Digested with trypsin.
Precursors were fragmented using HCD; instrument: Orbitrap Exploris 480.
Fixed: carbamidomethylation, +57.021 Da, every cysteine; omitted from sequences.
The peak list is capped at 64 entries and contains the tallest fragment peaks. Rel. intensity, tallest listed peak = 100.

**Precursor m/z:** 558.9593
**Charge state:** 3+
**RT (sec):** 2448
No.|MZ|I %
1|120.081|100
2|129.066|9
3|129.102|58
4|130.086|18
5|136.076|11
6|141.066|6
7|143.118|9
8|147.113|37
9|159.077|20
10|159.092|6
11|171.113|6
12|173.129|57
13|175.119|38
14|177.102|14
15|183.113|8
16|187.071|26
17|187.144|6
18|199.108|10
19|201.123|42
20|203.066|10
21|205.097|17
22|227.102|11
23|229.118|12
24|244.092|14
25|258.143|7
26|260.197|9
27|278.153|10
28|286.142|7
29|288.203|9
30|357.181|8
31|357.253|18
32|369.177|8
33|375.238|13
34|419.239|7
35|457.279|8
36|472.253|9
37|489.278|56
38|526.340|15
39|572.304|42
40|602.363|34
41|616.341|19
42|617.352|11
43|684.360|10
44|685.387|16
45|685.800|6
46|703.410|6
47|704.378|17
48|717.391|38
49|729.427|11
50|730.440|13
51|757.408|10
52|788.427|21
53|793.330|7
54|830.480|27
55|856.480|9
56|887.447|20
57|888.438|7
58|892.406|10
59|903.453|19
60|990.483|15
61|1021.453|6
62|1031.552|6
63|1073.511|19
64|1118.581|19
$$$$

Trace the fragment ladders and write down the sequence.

The 3+ precursor ion, m/z 558.9593, has neutral mass 1673.856 Da.

The y ladder begins at 19.018 (water plus a proton) and is read from the C-terminus:
y1 175.119: +156.101 = R
y2 288.203: +113.084 = L/I
y3 375.238: +87.035 = S
y4 489.278: +114.040 = N
y5 602.363: +113.085 = L/I
y6 717.391: +115.028 = D
y7 788.427: +71.036 = A
y8 903.453: +115.026 = D
y9 990.483: +87.030 = S
What remains between the final y ion and the whole peptide (MH+)? 684.38 = unidentified residues

The b-ion series, read from the N-terminus, with a start of 1.007 (one proton):
b? 457.279: +456.272 = unidentified residues
b? 572.304: +115.025 = D
b? 685.387: +113.083 = L/I
b? 887.447: +202.060 = a gap that fits A + M, or D + S (order open)
b? 1073.511: +186.064 = a gap that fits W, or A + D, or E + G (order open)

Result: <456.272>DLSDADLNSLR, incomplete where a mass is shown. Leu and Ile weigh the same, so both are written L.

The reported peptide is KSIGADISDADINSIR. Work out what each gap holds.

KSIGA weighs 456.270, for the gap of 456.272.
The whole peptide comes to 1673.858 Da, against 1673.856 measured.

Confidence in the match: 0.99
Marked peaks:
489.278  y4
572.304  b6
717.391  y6
175.119  y1
602.363  y5
788.427  y7
887.447  b9
1073.511  b11
903.453  y8
685.387  b7
990.483  y9
244.092  int GAD
375.238  y3
199.108  b2-NH3
288.203  y2
472.253  y4-NH3
457.279  b5
258.143  int SIG